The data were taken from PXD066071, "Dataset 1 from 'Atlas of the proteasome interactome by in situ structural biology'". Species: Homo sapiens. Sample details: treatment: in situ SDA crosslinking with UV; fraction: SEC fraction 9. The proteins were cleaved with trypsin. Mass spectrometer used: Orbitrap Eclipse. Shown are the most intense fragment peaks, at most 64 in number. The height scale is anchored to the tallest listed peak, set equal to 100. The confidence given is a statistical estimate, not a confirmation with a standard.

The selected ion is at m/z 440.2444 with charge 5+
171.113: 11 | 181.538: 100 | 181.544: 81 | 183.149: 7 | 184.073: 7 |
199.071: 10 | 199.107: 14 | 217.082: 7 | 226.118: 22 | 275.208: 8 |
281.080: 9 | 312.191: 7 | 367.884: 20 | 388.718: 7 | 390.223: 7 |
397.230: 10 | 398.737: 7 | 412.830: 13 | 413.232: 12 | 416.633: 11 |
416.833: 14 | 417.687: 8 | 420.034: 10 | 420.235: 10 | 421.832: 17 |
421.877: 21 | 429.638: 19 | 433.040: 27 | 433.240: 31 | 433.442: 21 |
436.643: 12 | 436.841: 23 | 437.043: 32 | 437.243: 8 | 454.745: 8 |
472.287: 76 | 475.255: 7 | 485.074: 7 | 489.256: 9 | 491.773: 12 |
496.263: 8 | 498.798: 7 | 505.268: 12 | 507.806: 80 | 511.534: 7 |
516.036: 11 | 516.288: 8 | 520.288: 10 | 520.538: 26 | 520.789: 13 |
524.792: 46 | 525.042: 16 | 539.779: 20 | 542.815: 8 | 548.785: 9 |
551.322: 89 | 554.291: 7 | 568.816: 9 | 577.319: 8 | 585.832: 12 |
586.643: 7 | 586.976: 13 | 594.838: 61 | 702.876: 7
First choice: TPIKPQQSESSASRPTLNKK - 99%
Chemical formula: C93H161N29O32
Theoretical neutral mass: 2196.1862 Da
Source protein: HEAT repeat-containing protein 6 (HEATR6, Q6AI08)
Residues: 297-316
Protein's organism: Homo sapiens
Neutral mass: 2196.186 Da
Order not shown by the fragments: S8-E9, S13-N18
Ions assigned:
171.113: 11 = a2 | 181.538: 100 = ? | 181.544: 81 = ? | 183.149: 7 = ? | 184.073: 7 = ? |
199.071: 10 = internal SE-18 | 199.107: 14 = b2 | 217.082: 7 = internal SE | 226.118: 22 = internal PQ | 275.208: 8 = y2 |
281.080: 9 = ? | 312.191: 7 = b3 | 367.884: 20 = y10(3+) | 388.718: 7 = b7-17(2+) | 390.223: 7 = ? |
397.230: 10 = b7(2+) | 398.737: 7 = ? | 412.830: 13 = ? | 413.232: 12 = ? | 416.633: 11 = ? |
416.833: 14 = ? | 417.687: 8 = ? | 420.034: 10 = y19(5+) | 420.235: 10 = y19(5+) isotope | 421.832: 17 = ? |
421.877: 21 = ? | 429.638: 19 = ? | 433.040: 27 = ? | 433.240: 31 = ? | 433.442: 21 = ? |
436.643: 12 = prec-18(5+) | 436.841: 23 = prec-17(5+) | 437.043: 32 = prec-17(5+) isotope | 437.243: 8 = prec-17(5+) 2nd isotope | 454.745: 8 = ? |
472.287: 76 = y8(2+) | 475.255: 7 = ? | 485.074: 7 = ? | 489.256: 9 = ? | 491.773: 12 = ? |
496.263: 8 = b9-18(2+) | 498.798: 7 = y9-18(2+) | 505.268: 12 = b9(2+) | 507.806: 80 = y9(2+) | 511.534: 7 = ? |
516.036: 11 = ? | 516.288: 8 = ? | 520.288: 10 = ? | 520.538: 26 = ? | 520.789: 13 = ? |
524.792: 46 = ? | 525.042: 16 = ? | 539.779: 20 = b10-18(2+) | 542.815: 8 = ? | 548.785: 9 = b10(2+) |
551.322: 89 = y10(2+) | 554.291: 7 = y15(3+) | 568.816: 9 = ? | 577.319: 8 = ? | 585.832: 12 = y11-18(2+) |
586.643: 7 = y16(3+) | 586.976: 13 = y16(3+) isotope | 594.838: 61 = y11(2+) | 702.876: 7 = y13(2+)